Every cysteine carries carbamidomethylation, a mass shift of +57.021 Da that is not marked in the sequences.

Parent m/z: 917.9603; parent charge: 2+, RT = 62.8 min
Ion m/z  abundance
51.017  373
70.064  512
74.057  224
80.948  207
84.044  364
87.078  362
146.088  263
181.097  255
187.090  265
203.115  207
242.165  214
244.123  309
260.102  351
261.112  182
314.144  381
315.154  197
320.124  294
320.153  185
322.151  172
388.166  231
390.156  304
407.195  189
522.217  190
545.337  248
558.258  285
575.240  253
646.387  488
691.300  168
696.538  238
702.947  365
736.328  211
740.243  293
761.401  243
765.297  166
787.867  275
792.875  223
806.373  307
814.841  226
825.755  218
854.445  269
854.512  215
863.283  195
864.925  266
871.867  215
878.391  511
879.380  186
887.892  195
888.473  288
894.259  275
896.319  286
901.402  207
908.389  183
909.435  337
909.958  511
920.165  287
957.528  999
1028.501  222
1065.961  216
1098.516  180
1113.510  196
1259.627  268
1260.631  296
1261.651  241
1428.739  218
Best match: DKYDENLPVDTVSAIR (confidence 0.90)
Mods: none; Molecular formula: C79H127N21O29; Monoisotopic mass: 1833.9109 Da; Error: -2.6 ppm; Share of listed intensity explained: 25%; Backbone bonds with an ion: 7 of 15; Protein: Isocitrate dehydrogenase (NADP(+)) (icd, I3R7T1); Location: 76-91; Protein's organism: Haloferax mediterranei; Observed mass: 1833.906 Da
Labelled peaks:
- immonium P, 70.064
- immonium E-H2O, 84.044
- b3, 407.195
- b4, 522.217
- y5, 545.337
- y6, 646.387
- y7, 761.401
- b6, 765.297
- b7, 878.391
- precursor-NH3++, 909.435
- y9, 957.528
- y13, 1428.739

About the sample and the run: The sample comes from Haloferax mediterranei ATCC 33500. Sample conditions: strain: R-4 (ATCC 33500); material: membrane fraction (detergent micelles); genotype: wild type; treatment: anaerobic with 50 mM nitrate (denitrifying); time: 6 days anaerobic incubation; medium: 20% salt water with 0.5% yeast extract; extract: Triton X-100 solubilised membrane proteins; method: reversed-phase peptide LC, positive ESI QTOF, Auto MS/MS. Proteins were cut into peptides with trypsin. How were the ions fragmented? By CID.